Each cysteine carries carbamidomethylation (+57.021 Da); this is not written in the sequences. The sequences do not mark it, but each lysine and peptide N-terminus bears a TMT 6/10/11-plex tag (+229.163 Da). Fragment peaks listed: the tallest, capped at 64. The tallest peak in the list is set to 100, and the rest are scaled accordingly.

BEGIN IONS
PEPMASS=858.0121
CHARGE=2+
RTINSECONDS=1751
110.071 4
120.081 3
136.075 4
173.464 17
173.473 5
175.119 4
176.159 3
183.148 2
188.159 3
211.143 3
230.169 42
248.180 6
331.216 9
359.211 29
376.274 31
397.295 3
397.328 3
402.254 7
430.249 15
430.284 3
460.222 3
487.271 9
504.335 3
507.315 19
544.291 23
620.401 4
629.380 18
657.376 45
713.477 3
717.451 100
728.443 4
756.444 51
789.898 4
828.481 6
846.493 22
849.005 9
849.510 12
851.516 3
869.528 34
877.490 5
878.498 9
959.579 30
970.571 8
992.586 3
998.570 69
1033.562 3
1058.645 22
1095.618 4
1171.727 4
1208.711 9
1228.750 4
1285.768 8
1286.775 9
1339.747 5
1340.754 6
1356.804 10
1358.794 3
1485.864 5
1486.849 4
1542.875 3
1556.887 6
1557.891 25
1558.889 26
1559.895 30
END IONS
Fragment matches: 376.274: y1 +K, 507.315: y2 +M, 620.401: y3 +L, 717.451: y4 +P, 846.493: y5 +E, 959.579: y6 +L, 1058.645: y7 +V, 1171.727: y8 +I, 1228.750: y9 +G, 1285.768: y10 +G, 1356.804: y11 +A, 359.211: b1 +E, 430.249: b2 +A, 487.271: b3 +G, 544.291: b4 +G, 657.376: b5 +I, 756.444: b6 +V, 869.528: b7 +L, 998.570: b8 +E, 1095.618: b9 +P, 1208.711: b10 +L, 1339.747: b11 +M, 828.481: y5-18, 851.516: b7-18, 331.216: a1, 402.254: a2, 629.380: a5, 728.443: a6, 970.571: a8, 849.005: prec-18^2, 183.148: internal-PL-28, 211.143: internal-PL, 230.169: cleaved tag, 849.510: prec-18^2 M+1, 1286.775: y10 M+1, 1340.754: b11 M+1
Interpretation: EAGGIVLEPLMK (almost certain, 99%)
Modifications: only the fixed ones
Share of listed intensity explained: 78%
Cleavages seen: 11 of 11
Protein match: Elongation factor G, mitochondrial (MEF1, G0SBX5)
Protein positions: 1188-1199
Organism: Chaetomium thermophilum
Observed mass: 1714.010 Da
Residues whose order the peaks leave open: none

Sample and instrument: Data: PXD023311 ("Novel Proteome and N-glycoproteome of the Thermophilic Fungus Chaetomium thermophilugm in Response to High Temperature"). organism=Thermochaetoides thermophila. The sample: strain: CGMCC 3.17990; material: mycelium; medium: CCM medium; time: 3 days growth; temperature: 30, 50 and 55 °C mixed in one TMT set; fraction: 4. The digestion used trypsin. Instrument used: Q Exactive Plus. Fragmentation used: HCD.